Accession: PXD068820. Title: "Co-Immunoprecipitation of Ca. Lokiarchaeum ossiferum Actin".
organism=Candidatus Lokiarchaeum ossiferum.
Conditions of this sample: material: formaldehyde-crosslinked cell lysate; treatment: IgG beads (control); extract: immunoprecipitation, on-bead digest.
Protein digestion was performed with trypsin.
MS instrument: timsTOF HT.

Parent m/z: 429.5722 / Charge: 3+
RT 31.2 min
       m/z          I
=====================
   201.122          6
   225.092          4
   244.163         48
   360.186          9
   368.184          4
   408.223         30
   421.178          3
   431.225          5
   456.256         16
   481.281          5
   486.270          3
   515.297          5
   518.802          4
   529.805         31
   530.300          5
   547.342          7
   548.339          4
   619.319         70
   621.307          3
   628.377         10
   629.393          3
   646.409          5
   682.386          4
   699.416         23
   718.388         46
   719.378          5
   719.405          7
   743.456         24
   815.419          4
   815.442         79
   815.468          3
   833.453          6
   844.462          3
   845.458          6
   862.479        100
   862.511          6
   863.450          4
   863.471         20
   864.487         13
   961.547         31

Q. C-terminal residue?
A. Lysine, written K.

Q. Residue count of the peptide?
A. Peptide length = 11 residues.

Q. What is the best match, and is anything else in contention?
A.
1. EVPVYAIRDPK | 99%

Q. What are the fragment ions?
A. y2 at 244.163 | y4 at 515.297 | y5 at 628.377 | y6 at 699.416 | y7 at 862.479 | y8 at 961.547 | y8++ at 481.281 | y9++ at 529.805 | y6-NH3 at 682.386 | y7-H2O at 844.462 | y7-NH3 at 845.458 | b8-NH3++ at 456.256 | a2 at 201.122

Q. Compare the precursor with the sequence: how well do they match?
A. From the calculated m/z, 429.5750, an error of -6.4 ppm follows.

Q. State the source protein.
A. glyceraldehyde-3-phosphate dehydrogenase (NAD(P)(+)) (phosphorylating) (NEF87_004364, A0ABY6HZS9), residues 71 to 81.

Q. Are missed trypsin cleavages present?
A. Uncut after R8; total 1.